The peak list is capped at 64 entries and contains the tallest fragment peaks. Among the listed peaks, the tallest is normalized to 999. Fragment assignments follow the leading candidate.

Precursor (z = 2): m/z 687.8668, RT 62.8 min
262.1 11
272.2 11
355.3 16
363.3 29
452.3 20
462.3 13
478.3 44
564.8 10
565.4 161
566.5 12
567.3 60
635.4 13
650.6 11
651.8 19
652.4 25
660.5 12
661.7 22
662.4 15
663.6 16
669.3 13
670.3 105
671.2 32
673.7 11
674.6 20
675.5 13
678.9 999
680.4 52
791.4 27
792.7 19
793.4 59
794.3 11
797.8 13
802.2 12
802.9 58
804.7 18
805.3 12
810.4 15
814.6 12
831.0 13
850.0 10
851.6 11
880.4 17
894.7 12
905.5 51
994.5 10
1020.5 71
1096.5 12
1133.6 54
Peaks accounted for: {"y3 +TSR": 363.3, "y4 +D": 478.3, "y5 +S": 565.4, "y7 +IL": 791.4, "y8 +N": 905.5, "y9 +D": 1020.5, "y10 +I": 1133.6, "b5-17": 567.3, "b6-17": 680.4, "b7-17": 793.4, "p-18(2+)": 678.9, "y5 iso1": 566.5, "b7-17 iso1": 794.3}
Likeliest peptide: QLIDNILSDTSR 99%
Mods: none | Molecular formula: C57H99N17O22 | Precursor error: +2.9 ppm | Share of listed intensity explained: 71% | Precursor neutral mass: 1373.719 Da

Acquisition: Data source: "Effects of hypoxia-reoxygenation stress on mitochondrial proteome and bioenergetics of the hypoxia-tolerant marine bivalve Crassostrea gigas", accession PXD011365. The specimen is from Magallana gigas. Conditions of this sample: material: gill mitochondria. Protein digestion was performed with trypsin. MS/MS fragmentation: CID. Fragments were measured at unit resolution, so match them within 0.5 m/z.